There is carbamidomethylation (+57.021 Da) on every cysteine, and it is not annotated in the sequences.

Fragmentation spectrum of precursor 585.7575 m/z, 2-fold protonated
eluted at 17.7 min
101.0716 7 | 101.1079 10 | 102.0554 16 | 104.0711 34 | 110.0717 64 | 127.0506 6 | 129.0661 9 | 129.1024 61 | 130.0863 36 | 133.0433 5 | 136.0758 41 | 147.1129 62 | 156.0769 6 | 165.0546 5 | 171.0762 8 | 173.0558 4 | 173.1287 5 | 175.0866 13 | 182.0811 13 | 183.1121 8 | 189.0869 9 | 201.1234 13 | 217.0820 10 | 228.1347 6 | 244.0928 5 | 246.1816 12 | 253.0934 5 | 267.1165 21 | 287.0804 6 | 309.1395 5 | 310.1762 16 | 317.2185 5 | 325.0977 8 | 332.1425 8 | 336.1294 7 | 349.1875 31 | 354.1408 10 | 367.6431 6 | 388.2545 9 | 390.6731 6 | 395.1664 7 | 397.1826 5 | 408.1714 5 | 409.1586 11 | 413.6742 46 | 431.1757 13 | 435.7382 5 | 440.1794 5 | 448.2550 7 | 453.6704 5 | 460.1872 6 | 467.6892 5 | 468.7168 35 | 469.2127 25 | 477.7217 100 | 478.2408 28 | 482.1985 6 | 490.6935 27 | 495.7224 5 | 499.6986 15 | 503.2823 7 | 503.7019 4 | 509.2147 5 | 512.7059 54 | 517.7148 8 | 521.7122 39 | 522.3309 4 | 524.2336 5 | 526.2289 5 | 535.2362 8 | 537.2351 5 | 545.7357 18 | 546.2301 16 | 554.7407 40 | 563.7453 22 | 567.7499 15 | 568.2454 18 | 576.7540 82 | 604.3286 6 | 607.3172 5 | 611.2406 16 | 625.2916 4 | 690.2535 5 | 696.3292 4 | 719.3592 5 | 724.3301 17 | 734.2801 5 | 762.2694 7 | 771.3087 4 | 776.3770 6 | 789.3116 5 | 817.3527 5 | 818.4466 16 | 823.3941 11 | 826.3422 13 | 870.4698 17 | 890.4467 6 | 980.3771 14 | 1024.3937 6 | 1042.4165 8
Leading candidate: TDHGAEIVYK with a calcium ion in place of two protons (+37.947 Da) (unlocalised) (90%)
Marked peaks:
- y1, 147.1129
- y2, 310.1762
- y4, 522.3309
- y8(2+), 477.7217
- y9(2+), 535.2362
- b2, 217.0820
- b3, 354.1408
- b5, 482.1985
- b6(2+), 325.0977
- b7, 762.2694
- b8(2+), 431.1757
- b9(2+), 512.7059
- y1-18, 129.1024
- y1-17, 130.0863
- y8-18(2+), 468.7168
- y8-17(2+), 469.2127
- y9-18(2+), 526.2289
- b3-18, 336.1294
- b9-18(2+), 503.7019
- a2, 189.0869
- a7, 734.2801
- p-18(2+), 576.7540
- int(GA-28), 101.0716
- int(GA), 129.0661
- int(DH), 253.0934
- imm. K, 101.1079
- imm. H, 110.0717
- imm. Y, 136.0758

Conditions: Organism: Homo sapiens. Experimental condition: material: recombinant tau 0N4R protein; genotype: wild type tau; treatment: PKA then SAPK4 phosphorylation. Proteins were digested with trypsin. Instrument | Q Exactive.